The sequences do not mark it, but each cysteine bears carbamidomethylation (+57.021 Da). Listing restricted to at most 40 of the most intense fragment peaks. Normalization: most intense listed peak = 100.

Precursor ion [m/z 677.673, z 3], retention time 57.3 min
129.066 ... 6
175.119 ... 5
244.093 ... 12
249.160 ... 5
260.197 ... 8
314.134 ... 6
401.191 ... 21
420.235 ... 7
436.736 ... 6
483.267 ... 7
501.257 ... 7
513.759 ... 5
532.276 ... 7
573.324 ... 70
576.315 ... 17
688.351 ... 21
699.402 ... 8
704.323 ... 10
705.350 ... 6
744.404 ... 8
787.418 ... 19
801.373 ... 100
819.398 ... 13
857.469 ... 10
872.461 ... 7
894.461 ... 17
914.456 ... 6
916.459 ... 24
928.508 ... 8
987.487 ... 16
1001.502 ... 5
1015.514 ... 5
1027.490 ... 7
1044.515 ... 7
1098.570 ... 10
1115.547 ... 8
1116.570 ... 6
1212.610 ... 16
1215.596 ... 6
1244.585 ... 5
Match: AGDPVLHEPAQEVDPSEIK [0.99]
PTMs: none
Molecular formula: C88H139N23O32
Calculated monoisotopic mass: 2029.9956 Da
Matched intensity: 52%
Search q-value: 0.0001
Taxon: Pisum sativum
Stretches of unproven order: A1-G2, P4-E8, P15-E17, I18-K19
Ions assigned:
b2+: 129.066
b3+: 244.093
y2+: 260.197
int(PSE): 314.134
y9-H2O++: 513.759
y5+: 573.324
int(PVLHE): 576.315
y6+: 688.351
y7+: 787.418
b8+: 819.398
y16++: 894.461
b9+: 916.459
b10+: 987.487
y9-NH3+: 1027.490
y9+: 1044.515
b11+: 1115.547
y11+: 1212.610
b12+: 1244.585

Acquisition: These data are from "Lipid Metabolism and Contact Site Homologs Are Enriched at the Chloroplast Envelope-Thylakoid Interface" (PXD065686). Species sampled: Lathyrus oleraceus. Sample conditions: material: chloroplast membrane fraction; extract: sucrose gradient membrane fraction, in-gel tryptic digest. Protease used: trypsin. Analysis was carried out on Orbitrap Eclipse.